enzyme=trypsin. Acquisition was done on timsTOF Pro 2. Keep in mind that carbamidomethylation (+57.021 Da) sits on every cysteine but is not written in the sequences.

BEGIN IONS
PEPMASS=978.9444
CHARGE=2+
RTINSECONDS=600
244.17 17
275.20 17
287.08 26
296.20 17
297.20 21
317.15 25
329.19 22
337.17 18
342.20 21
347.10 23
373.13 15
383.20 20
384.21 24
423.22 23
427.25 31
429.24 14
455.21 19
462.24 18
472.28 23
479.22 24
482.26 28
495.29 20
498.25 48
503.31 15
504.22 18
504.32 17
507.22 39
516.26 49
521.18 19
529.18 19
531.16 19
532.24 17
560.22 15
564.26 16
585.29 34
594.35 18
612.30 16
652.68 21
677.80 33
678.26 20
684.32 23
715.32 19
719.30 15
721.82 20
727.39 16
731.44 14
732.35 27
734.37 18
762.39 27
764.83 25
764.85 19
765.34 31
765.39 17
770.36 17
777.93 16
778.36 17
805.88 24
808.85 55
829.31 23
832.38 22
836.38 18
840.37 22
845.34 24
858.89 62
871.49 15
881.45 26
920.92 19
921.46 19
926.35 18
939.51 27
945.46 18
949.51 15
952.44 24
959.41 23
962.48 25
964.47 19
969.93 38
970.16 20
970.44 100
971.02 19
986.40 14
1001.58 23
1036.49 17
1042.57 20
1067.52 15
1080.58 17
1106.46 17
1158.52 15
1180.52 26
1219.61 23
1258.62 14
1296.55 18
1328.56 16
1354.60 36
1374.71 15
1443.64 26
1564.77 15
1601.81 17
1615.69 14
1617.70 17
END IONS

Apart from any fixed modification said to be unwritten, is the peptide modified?
No, there is none to report.

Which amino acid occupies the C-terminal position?
Residue: lysine (K).

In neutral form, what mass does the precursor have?
1955.874 Da, the result of (m/z minus 1.00728) times 2.

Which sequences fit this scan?
- ELVSSSSSGSDSDSEVEKK (99%)

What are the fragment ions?
ion	m/z
precursor-NH3++	970.44
b5	516.26
b5-H2O	498.25
precursor-H2O++	969.93
y13	1354.60
b6-H2O	585.29
y13++	677.80
y11	1180.52
y15++	764.83
b3	342.20
y8	921.46
y2	275.20
y9	1036.49
y4	503.31
y16	1615.69
b4	429.24

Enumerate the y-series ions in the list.
y2, y4, y8, y9, y11, y13, y15 and y16.

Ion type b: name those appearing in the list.
b3, b4 and b5.